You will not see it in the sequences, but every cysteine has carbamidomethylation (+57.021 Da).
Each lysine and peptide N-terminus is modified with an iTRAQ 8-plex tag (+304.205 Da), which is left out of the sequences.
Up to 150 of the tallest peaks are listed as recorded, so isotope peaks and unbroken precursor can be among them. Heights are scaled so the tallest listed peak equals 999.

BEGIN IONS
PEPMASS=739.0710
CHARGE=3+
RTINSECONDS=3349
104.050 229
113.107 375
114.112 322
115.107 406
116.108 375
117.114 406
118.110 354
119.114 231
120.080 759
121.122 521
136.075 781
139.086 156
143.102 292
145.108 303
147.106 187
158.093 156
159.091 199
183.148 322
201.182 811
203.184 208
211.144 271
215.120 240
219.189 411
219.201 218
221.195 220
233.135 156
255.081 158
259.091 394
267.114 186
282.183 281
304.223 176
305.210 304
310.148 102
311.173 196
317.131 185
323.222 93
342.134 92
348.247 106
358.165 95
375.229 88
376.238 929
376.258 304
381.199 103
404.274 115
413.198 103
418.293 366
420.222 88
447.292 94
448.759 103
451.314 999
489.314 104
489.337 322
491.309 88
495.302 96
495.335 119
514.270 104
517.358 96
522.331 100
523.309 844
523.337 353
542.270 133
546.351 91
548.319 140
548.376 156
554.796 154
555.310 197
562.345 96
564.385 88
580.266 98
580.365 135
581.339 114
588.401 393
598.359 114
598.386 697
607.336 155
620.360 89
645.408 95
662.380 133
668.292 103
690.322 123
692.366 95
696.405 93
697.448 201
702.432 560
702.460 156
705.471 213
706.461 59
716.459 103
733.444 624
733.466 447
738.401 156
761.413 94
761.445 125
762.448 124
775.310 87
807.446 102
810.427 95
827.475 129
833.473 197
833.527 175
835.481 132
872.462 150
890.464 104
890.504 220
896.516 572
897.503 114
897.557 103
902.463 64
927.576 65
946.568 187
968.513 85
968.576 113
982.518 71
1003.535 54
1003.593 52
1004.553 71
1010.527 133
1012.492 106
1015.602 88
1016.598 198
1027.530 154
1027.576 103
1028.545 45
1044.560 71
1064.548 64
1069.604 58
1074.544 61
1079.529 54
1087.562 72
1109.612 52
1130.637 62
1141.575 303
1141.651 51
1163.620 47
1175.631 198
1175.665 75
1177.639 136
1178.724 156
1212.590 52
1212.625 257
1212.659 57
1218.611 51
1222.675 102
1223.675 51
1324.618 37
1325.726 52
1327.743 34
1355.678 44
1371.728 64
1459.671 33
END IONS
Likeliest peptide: AFPLYMNALEYFK - firm
Chemical formula: C93[13C]14H159N21[15N]2O25S
Calculated monoisotopic mass: 2214.2009 Da
Share of listed intensity explained: 33%
Cleavages seen: 11 of 12
Precursor neutral mass: 2214.191 Da
What each peak is:
ion	m/z
imm(M)	104.050
tag reporter	113.107
tag reporter	114.112
tag reporter	115.107
tag reporter	116.108
tag reporter	117.114
tag reporter	118.110
tag reporter	119.114
tag reporter	121.122
imm(Y)	136.075
cleaved tag	305.210
a1	348.247
y1	451.314
b2	523.309
y2	598.386
b3	620.360
internal-PLYMNA	690.322
b4	733.444
y3	761.445
y3 iso1	762.448
y4-H2O	872.462
y4	890.504
b5	896.516
b6	1027.576
b7	1141.575
b8	1212.625
b9	1325.726

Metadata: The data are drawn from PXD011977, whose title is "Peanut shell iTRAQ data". Sample source (organism): Arachis hypogaea. Conditions of this sample: run type: fraction series; material: shell; extract: high-pH reversed-phase peptide fraction; itraq channels: mixed treatment conditions. Proteolysis: trypsin. The peptides were measured on TripleTOF 5600.